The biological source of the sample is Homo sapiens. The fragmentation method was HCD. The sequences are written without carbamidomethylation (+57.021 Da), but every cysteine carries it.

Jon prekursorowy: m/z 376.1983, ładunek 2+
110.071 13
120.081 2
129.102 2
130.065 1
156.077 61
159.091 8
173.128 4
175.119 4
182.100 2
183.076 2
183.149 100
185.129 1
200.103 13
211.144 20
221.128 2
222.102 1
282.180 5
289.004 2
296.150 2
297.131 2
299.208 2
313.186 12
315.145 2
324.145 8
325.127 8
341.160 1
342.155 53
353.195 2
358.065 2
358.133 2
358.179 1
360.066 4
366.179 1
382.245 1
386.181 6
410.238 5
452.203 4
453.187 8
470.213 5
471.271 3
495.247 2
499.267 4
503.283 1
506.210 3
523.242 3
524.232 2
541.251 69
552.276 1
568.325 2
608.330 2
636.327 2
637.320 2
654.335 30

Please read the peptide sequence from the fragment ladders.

The 2+ precursor ion, m/z 376.1983, has neutral mass 750.382 Da.

From the C-terminus, the y series, with water plus one proton (19.018) as its origin:
y1 156.077: +137.059 = H
y2 342.155: +186.078 = W
y3 470.213: +128.058 = Q
y4 541.251: +71.038 = A
y5 654.335: +113.084 = L/I
Whole peptide (MH+) minus the last y ion: 97.05 = P

b fragments, read from the N-terminus, starting with one proton (1.007):
b2 211.144: +210.137 = maybe L/I + P; order not shown
b3 282.180: +71.036 = A
b4 410.238: +128.058 = Q
Delta (MH+ - H2O - last b): 323.14 = maybe H + W; order not shown

The matching sequence is PIAQWH, which has a calculated mass of 750.381 Da. Caveat: nothing in these steps tells L from I.

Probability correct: 0.99
Assignments: 110.071 immonium H; 156.077 y1; 159.091 immonium W; 183.149 a2; 185.129 internal-IA; 200.103 internal-AQ; 211.144 b2; 282.180 b3; 313.186 internal-IAQ; 315.145 internal-QW; 324.145 y2-H2O; 342.155 y2; 382.245 a4; 386.181 internal-AQW; 410.238 b4; 452.203 y3-H2O; 453.187 y3-NH3; 470.213 y3; 499.267 internal-IAQW; 523.242 y4-H2O; 541.251 y4; 654.335 y5